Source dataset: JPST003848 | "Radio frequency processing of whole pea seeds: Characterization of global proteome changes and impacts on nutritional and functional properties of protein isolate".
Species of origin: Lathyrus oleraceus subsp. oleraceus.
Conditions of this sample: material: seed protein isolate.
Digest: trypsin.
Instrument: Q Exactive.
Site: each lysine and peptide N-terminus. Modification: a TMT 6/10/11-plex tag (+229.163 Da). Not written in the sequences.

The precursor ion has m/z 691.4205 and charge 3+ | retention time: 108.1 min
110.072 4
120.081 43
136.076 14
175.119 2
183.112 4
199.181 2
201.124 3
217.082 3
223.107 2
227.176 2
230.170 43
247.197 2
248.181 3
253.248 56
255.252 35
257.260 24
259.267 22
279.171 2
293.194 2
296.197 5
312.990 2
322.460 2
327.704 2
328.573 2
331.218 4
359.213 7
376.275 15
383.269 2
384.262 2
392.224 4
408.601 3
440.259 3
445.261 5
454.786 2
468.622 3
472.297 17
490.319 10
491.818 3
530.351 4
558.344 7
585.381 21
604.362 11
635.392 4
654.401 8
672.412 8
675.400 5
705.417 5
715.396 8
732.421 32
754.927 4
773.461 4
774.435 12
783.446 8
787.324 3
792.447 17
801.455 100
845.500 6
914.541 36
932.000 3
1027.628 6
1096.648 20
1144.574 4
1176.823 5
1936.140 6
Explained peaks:
- 376.275: y1
- 490.319: y2
- 604.362: y3
- 675.400: y4
- 732.421: y5
- 845.500: y6
- 359.213: b1
- 472.297: b2
- 585.381: b3
- 672.412: b4
- 801.455: b5
- 914.541: b6
- 1027.628: b7
- 715.396: y5-17
- 654.401: b4-18
- 783.446: b5-18
- 1096.648: b8-18
- 331.218: a1
- 773.461: a5
- 183.112: internal IS-18
- 199.181: internal II-28
- 201.124: internal IS
- 217.082: internal SE
- 227.176: internal II
- 230.170: intact tag
Proposed peptide: EIISEILSLLGANNK
Est. probability: 99%
Not ruled out: none close
Molecular formula: C87[13C]8H164N20[15N]2O28
Calculated mass: 2071.2295 Da
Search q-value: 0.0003
Residues the ladder does not order: S8-L9